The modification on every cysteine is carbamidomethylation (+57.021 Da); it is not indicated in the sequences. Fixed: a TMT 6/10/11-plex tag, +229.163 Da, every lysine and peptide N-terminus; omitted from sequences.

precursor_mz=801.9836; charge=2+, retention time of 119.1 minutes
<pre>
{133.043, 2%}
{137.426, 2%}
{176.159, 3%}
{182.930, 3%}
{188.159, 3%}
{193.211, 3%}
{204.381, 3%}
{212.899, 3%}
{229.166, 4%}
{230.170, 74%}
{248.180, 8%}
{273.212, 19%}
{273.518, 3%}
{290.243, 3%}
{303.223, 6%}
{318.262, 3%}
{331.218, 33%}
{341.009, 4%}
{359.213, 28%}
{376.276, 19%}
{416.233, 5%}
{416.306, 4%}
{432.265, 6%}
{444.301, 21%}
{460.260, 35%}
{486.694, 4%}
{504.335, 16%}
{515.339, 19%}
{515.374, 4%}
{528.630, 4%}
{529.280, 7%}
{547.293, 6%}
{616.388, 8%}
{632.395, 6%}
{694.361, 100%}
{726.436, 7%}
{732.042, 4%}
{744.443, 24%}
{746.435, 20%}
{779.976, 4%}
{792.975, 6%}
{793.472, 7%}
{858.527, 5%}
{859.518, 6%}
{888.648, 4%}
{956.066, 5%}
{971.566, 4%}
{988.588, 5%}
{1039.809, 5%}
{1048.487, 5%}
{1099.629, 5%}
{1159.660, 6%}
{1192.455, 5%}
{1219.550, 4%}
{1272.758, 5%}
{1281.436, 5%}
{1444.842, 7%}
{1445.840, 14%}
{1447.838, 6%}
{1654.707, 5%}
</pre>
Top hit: TLATQLNQQK
How sure: 0.99
Chemical formula: C64[13C]8H125N17[15N]2O21 | Precursor error: +1.2 ppm | Intensity explained: 46% | Backbone bonds with an ion: 9 of 9 | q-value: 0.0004 | Protein match: Dystonin (DST, Q03001) | Location: 1326-1335 | Precursor neutral mass: 1601.953 Da | Order not fixed by the main ion series: none
Fragment assignments: whole tag (230.17), a1 (303.22), b1 (331.22), y1 (376.28), a2 (416.31), b2 (444.30), y2 (504.34), b3 (515.34), b4 (616.39), y3 (632.40), b5-H2O (726.44), b5 (744.44), y4 (746.44), precursor-H2O^2 (792.98), precursor-NH3^2 (793.47), y5 (859.52), b7 (971.57), b8 (1099.63), y8 (1159.66), y9 (1272.76)

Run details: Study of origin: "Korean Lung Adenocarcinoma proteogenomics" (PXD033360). organism=Homo sapiens. Sample conditions: material: lung tissue; clinical group: never-smoker lung adenocarcinoma without EGFR or ALK alteration; extract: tryptic peptides, high-pH reversed-phase fraction, global proteome; fraction: 14. Protease for the digest: trypsin. Acquisition: HCD on Q Exactive.